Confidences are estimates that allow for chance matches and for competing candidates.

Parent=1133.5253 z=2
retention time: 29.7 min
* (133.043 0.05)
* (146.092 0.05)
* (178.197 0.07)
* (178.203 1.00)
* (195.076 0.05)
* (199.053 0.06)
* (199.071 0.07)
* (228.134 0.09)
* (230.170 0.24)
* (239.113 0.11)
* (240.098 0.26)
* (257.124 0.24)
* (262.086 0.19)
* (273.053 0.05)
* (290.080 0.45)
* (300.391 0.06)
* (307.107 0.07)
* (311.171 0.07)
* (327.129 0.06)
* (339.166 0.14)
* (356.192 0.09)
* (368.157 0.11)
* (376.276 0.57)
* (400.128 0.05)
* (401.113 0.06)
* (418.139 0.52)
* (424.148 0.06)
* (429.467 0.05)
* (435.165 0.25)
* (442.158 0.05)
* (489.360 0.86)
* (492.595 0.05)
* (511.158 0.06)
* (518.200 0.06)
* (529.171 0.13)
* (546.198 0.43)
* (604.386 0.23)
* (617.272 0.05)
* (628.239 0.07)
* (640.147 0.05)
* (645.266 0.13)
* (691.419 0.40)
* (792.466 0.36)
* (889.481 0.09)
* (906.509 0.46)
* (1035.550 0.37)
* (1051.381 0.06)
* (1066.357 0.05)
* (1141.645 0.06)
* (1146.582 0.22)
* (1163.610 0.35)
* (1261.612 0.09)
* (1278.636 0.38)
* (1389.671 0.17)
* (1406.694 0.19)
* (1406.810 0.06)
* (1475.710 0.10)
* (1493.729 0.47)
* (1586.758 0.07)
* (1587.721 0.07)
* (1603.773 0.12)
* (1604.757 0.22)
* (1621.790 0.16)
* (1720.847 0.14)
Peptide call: C(+57.02)EQQVQSQDQENTSDLK(+229.16)
Confidence: high, 99%
Mods: carbamidomethylation on C1 and a TMT 6/10/11-plex tag on K17
Elemental formula: C87[13C]4H149N26[15N]O38S
Monoisotopic mass: 2265.0382 Da
Bond coverage: 15 of 16
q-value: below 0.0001
Species: Mus musculus
Precursor neutral mass: 2265.036 Da
Peak labels: 489.360 -> y2, 376.276 -> y1, 418.139 -> b3, 1493.729 -> y11, 906.509 -> y6, 290.080 -> b2, 546.198 -> b4, 691.419 -> y4, 1278.636 -> y9, 1035.550 -> y7, 792.466 -> y5, 1163.610 -> y8, 257.124 -> internal QQ, 230.170 -> cleaved tag, 604.386 -> y3, 1146.582 -> y8-17, 1604.757 -> y12-17, 262.086 -> a2, 1406.694 -> y10, 1389.671 -> y10-17, 1621.790 -> y12, 1720.847 -> y13, 645.266 -> b5, 529.171 -> b4-17, 1603.773 -> y12-18, 1475.710 -> y11-18, 356.192 -> internal QQV, 1261.612 -> y9-17, 228.134 -> internal QV, 889.481 -> y6-17, 628.239 -> b5-17, 401.113 -> b3-17, 518.200 -> a4, 617.272 -> a5, 400.128 -> b3-18, 133.043 -> a1

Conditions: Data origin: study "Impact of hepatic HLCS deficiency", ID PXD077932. The sample analysed here came from Mus musculus. Sample conditions: run type: fraction series; material: liver; genotype: Hlcs floxed; time: 24 h fasted; tmt mix: eGFP-injected control and iCre-injected Hlcs liver knockout; fraction: 22. Proteins were digested with trypsin. Acquisition details: instrument Orbitrap Fusion Lumos, fragmentation HCD.